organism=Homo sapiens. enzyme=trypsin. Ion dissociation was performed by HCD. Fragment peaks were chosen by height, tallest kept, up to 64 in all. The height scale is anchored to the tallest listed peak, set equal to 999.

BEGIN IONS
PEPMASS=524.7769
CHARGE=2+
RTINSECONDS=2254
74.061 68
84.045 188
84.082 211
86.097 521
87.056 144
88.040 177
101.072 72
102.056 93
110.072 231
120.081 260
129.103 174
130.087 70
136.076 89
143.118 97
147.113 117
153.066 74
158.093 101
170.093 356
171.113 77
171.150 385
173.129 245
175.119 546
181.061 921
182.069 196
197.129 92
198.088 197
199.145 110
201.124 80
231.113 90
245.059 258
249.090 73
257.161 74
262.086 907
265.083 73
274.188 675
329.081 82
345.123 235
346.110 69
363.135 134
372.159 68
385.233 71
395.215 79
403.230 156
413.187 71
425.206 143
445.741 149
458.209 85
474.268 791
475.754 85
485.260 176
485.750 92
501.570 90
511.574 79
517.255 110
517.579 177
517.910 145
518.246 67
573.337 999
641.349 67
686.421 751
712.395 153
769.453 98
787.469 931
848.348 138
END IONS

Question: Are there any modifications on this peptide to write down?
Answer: Yes, the following: oxidation on M2.

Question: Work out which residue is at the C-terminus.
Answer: It is arginine (R).

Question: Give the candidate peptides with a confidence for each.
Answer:
1) NM(ox)TLVAEVR 99%

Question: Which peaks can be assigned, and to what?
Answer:
immonium T	74.061
immonium E-H2O	84.045
immonium L/I	86.097
a1	87.056
immonium E	102.056
int. VA-CO	143.118
y1-NH3	158.093
int. VA	171.113
y1	175.119
b2-CH4SO	198.088
b2-NH3	245.059
int. M(ox)T	249.090
y2-NH3	257.161
b2	262.086
y2	274.188
b3-H2O	345.123
b3-NH3	346.110
b3	363.135
y7-H2O++	385.233
y3	403.230
b4-H2O	458.209
y4	474.268
y5	573.337
y6	686.421
y7-H2O	769.453
y7	787.469

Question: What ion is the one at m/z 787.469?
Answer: Peak at m/z 787.469, assigned y7: the last 7 residues (TLVAEVR), charge 1+.

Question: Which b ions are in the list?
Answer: b2 and b3.

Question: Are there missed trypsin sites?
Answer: No missed sites.